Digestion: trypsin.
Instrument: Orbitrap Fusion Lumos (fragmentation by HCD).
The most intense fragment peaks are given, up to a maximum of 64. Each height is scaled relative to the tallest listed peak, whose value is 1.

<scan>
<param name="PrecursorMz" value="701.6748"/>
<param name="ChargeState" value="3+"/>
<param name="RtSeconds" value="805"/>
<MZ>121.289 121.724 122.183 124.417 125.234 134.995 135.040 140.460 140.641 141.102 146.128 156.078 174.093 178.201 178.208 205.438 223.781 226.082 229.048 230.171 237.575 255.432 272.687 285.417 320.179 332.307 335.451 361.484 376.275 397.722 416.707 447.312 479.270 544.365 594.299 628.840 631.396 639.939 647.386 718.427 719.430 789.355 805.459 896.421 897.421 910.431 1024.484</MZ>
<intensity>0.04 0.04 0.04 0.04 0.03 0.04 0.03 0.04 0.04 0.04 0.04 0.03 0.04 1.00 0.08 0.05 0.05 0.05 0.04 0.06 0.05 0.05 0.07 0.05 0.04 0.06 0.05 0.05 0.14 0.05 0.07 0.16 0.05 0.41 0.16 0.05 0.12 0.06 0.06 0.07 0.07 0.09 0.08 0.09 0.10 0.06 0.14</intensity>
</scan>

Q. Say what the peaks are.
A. 376.275 -> y1, 447.312 -> y2, 544.365 -> y3, 272.687 -> y3^2, 631.396 -> y4, 718.427 -> y5, 805.459 -> y6, 479.270 -> b4, 594.299 -> b5, 896.421 -> b9, 1024.484 -> b10, 230.171 -> intact tag, 897.421 -> b9 iso1

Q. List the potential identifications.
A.
1. RPPQDGSSAQNC(+57.02)SSSPAK(+229.16) (99%)

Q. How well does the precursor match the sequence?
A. Computed m/z 701.6744, giving +0.6 ppm error.

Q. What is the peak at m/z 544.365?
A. What appears at m/z 544.365 is y3, namely the last 3 residues (PAK), charge 1+.

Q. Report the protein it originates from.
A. Sodium- and chloride-dependent betaine transporter (Slc6a12, P31651), residues 585 to 602.

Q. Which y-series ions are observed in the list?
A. y1, y2, y3, y4, y5 and y6.